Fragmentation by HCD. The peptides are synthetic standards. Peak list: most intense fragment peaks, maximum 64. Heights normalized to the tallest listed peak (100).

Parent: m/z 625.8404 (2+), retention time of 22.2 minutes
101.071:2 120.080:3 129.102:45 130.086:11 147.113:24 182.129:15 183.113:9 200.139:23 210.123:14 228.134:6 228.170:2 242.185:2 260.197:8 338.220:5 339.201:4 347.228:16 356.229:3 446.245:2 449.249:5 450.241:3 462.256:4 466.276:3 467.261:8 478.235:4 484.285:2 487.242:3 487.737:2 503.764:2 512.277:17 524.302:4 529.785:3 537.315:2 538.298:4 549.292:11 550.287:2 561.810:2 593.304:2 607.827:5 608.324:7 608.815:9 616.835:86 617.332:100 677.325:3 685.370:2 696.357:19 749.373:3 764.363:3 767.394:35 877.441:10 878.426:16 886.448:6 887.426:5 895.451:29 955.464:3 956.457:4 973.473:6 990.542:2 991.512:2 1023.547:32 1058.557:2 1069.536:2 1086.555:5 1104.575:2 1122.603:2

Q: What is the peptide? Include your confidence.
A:
* QVKQAFSDSIK 0.99

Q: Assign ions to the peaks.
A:
101.071	a1
120.080	imm(F)
129.102	y1-H2O
130.086	y1-NH3
147.113	y1
200.139	a2
210.123	b2-H2O
228.134	b2
228.170	internal VK
242.185	y2-H2O
260.197	y2
338.220	b3-H2O
339.201	b3-NH3
347.228	y3
356.229	b3
462.256	y4
466.276	b4-H2O
467.261	b4-NH3
484.285	b4
487.242	b9-H2O++
487.737	b9-NH3++
503.764	y9-NH3++
512.277	y9++
537.315	b5-H2O
538.298	b5-NH3
549.292	y5
561.810	y10++
616.835	precursor-H2O++
617.332	precursor-NH3++
685.370	b6-NH3
696.357	y6
767.394	y7
877.441	y8-H2O
878.426	y8-NH3
886.448	b8-H2O
887.426	b8-NH3
895.451	y8
973.473	b9-H2O
1023.547	y9
1086.555	b10-H2O
1104.575	b10

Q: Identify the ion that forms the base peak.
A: Peak at m/z 617.332, assigned precursor-NH3++: the whole peptide after loss of ammonia.

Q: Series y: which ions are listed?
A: y1, y2, y3, y4, y5, y6, y7, y8, y9 and y10.